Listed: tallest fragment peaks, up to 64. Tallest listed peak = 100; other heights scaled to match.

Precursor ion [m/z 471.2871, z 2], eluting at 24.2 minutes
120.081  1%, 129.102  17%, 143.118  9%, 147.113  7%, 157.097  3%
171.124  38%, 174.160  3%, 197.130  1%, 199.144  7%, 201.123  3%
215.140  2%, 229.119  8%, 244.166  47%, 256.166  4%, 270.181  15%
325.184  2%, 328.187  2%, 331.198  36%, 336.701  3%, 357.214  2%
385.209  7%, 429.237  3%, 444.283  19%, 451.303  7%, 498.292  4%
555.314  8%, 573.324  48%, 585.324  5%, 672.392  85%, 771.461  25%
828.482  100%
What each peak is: 129.102 -> y1-H2O, 143.118 -> a2, 147.113 -> y1, 157.097 -> internal GV, 199.144 -> internal VV, 201.123 -> internal IS, 229.119 -> internal VE, 244.166 -> y2, 256.166 -> internal GVV, 270.181 -> b3, 328.187 -> y6-NH3++, 331.198 -> y3, 336.701 -> y6++, 385.209 -> internal GVVE, 429.237 -> internal VEIS, 444.283 -> y4, 498.292 -> b5, 555.314 -> y5-H2O, 573.324 -> y5, 672.392 -> y6, 771.461 -> y7, 828.482 -> y8
Matches: {"LGVVEISPK": 0.80, "IGVVEISPK": 0.20}
The sequence fits with Ile and with Leu.
Observed mass: 940.560 Da

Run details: Proteins were proteolysed with trypsin.